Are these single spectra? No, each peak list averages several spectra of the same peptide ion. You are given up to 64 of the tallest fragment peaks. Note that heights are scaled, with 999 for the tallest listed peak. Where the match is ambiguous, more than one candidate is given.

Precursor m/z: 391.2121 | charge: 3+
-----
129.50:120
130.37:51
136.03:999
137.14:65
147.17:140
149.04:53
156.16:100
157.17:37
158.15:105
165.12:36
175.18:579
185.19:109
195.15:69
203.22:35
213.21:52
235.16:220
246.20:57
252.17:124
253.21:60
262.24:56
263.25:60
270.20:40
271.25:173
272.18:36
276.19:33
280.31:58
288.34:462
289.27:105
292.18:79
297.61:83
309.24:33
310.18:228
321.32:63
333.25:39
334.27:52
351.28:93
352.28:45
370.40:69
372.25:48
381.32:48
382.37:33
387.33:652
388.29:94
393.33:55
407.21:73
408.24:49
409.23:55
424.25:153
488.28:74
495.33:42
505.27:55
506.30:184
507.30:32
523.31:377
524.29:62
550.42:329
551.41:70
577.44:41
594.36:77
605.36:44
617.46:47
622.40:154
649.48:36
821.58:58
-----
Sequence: VNHGDVYVLR - 99%
Mods: none
Formula: C52H82N16O15
Monoisotopic mass: 1170.6146 Da
Backbone bonds with an ion: 6 of 9
Annotated peaks: 136.03: imm(Y), 158.15: y1-NH3, 175.18: y1, 262.24: b5++, 271.25: y2-NH3, 288.34: y2, 333.25: b3-H2O, 334.27: b3-NH3, 351.28: b3, 387.33: y3, 388.29: y3 isotope, 393.33: b7++, 505.27: b5-H2O, 506.30: b5-NH3, 507.30: b5-NH3 isotope, 523.31: b5, 524.29: b5 isotope, 550.42: y4, 551.41: y4 isotope, 622.40: b6, 649.48: y5, 821.58: y7

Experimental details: Organism of origin: Zea mays. Ions fragmented via HCD. Fragment tolerance: 0.5 m/z.